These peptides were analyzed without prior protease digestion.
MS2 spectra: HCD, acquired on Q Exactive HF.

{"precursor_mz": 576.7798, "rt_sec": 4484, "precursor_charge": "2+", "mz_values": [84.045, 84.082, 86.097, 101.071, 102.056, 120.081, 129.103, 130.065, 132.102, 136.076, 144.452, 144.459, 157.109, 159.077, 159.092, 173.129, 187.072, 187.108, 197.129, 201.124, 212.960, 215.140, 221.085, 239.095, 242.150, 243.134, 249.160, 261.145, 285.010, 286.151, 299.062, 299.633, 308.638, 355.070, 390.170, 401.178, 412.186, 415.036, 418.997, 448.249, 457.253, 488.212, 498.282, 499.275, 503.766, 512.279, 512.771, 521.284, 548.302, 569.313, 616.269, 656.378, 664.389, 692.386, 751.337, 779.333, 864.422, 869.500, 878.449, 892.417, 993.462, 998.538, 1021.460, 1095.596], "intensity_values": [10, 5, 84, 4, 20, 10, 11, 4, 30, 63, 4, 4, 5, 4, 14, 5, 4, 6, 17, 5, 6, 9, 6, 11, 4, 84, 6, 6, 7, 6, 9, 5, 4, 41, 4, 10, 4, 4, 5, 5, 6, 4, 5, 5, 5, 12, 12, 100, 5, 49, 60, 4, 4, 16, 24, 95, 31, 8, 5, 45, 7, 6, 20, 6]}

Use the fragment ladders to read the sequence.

The neutral mass of the precursor (m/z 576.7798, 2+) is 1151.545 Da.

b series, read from the N-terminus, beginning at a proton (1.007):
b2 286.151: +285.144 = perhaps E + R, or V + W (order unknown)
b3 401.178: +115.027 = D
b4 488.212: +87.034 = S
b5 616.269: +128.057 = Q
b6 779.333: +163.064 = Y
b7 892.417: +113.084 = L/I
b8 1021.460: +129.043 = E
Interval from the last b ion to the full peptide (MH+ less H2O): 113.08 = L/I

Putting the steps together: <gap 285.144>DSQYLEL. This is not a full sequence. Any L could be I.

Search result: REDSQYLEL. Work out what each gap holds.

285.144: RE, 285.144 by calculation
Calculated mass 1151.546 Da; observed 1151.545 Da.

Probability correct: 0.99
Labelled peaks: 84.045 [E-H2O immonium], 86.097 [L/I immonium], 101.071 [Q immonium], 102.056 [E immonium], 132.102 [y(1)], 136.076 [Y immonium], 243.134 [y(2)-H2O], 261.145 [y(2)], 286.151 [b(2)], 299.633 [b(5)-H2O^2+], 308.638 [b(5)^2+], 390.170 [b(6)^2+], 401.178 [b(3)], 488.212 [b(4)], 616.269 [b(5)], 751.337 [a(6)], 779.333 [b(6)], 864.422 [a(7)], 892.417 [b(7)], 993.462 [a(8)], 1021.460 [b(8)]